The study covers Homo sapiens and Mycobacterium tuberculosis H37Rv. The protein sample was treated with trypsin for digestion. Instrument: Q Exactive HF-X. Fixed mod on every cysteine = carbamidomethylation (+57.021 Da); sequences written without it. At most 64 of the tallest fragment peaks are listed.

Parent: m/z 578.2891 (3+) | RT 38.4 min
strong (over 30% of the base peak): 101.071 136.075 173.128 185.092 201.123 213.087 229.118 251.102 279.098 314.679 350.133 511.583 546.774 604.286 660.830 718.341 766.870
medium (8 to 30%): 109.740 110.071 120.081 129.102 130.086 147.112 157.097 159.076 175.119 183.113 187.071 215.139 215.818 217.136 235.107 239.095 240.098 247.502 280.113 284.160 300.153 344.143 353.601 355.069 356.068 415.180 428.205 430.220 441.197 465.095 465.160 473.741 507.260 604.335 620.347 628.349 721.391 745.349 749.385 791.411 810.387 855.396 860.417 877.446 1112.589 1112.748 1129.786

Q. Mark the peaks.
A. y1 = 175.119, y5 = 628.349, y5^2+ = 314.679, y9^2+ = 546.774, y10^2+ = 604.286, y11^2+ = 660.830, y12^2+ = 718.341, y13^2+ = 766.870, y13^3+ = 511.583, y14^2+ = 810.387, b2 = 201.123, b2-H2O = 183.113, a2 = 173.128, int DLD = 344.143, int PDLD = 441.197, imm(F) = 120.081

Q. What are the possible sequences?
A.
1) LSPDLDFTTDARPER	0.99